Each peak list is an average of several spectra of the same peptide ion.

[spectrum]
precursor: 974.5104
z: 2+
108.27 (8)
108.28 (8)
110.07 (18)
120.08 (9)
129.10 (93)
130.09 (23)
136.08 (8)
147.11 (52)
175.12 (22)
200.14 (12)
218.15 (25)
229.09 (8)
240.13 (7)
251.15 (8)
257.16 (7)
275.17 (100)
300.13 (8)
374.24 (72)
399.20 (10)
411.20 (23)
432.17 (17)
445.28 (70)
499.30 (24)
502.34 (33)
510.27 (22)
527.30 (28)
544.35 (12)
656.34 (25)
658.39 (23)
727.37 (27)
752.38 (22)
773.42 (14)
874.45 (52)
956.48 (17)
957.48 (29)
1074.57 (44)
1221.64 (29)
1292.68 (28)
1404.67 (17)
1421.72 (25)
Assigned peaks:
mz,ion
147.11,y1 +K
218.15,y2 +A
275.17,y3 +G
374.24,y4 +V
445.28,y5 +A
544.35,y6 +V
658.39,y7 +N
773.42,y8 +D
1221.64,y12
1292.68,y13 +A
1421.72,y14 +E
200.14,b2 +KA
257.16,b3 +G
527.30,b6 +GNV
656.34,b7 +E
727.37,b8 +A
874.45,b9 +F
1404.67,b14
752.38,b15^2 +V
129.10,y1-H2O
130.09,y1-NH3
240.13,b3-NH3
411.20,b5-NH3
510.27,b6-NH3
956.48,b10-NH3
499.30,a6
229.09,int. GGN
300.13,int. AGGN
432.17,int. TTDN
120.08,imm F
Potential peptides:
1) KAGGNVEAFVTTDNVAVGAK - very strong, 99%
Mods: none | Calculated mass: 1947.0062 Da | Cleavages seen: 14 of 19 | Source protein: D-allose-binding periplasmic protein (alsB, P39265) | Position in protein: 124-143 | Taxon: Escherichia coli | Order taken from the database: K1-A2, G4-V6, V10-T12

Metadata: organism=Escherichia coli. Tandem mass spectra were obtained by HCD.